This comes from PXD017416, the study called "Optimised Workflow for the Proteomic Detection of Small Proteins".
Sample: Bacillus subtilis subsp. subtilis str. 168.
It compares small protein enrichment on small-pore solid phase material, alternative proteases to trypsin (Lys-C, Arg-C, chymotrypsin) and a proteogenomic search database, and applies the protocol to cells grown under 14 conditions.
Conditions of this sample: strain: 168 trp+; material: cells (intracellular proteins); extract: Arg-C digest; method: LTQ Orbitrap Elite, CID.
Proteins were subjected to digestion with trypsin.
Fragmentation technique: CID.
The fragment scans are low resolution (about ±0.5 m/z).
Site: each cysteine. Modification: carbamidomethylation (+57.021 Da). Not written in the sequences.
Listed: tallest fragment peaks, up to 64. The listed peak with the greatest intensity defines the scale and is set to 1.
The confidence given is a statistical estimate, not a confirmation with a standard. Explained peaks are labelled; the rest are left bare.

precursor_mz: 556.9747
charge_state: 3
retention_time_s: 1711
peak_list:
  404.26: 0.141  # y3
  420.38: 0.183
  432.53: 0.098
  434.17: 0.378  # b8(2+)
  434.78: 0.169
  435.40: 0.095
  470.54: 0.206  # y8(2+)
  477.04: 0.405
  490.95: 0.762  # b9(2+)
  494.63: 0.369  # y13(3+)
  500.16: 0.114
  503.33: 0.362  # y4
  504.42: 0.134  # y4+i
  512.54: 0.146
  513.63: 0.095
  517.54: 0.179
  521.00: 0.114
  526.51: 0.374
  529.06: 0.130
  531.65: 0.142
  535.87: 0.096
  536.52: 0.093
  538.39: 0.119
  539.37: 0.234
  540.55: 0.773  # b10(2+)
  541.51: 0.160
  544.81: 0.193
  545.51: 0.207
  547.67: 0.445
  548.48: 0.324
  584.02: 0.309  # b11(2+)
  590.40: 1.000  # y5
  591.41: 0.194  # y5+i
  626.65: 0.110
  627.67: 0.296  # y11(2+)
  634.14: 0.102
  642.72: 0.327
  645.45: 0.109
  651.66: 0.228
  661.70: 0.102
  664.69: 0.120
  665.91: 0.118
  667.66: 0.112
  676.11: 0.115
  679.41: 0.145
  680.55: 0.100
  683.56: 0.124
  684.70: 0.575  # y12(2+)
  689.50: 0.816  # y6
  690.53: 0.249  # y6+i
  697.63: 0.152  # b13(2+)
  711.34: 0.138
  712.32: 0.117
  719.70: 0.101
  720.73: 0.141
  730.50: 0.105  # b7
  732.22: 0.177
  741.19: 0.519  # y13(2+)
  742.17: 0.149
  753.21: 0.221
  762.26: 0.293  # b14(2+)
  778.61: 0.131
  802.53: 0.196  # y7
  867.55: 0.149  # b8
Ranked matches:
  GMINKVSHLVSVKEQ (99%)
Chemical formula: C72H125N21O22S; Theoretical neutral mass: 1667.9029 Da; Matched intensity: 53%; Backbone bonds with an ion: 11 of 14; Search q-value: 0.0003; From protein: Large ribosomal subunit protein uL30 (rpmD, P19947); Location: 45-59; Protein's organism: Bacillus subtilis; Precursor neutral mass: 1667.902 Da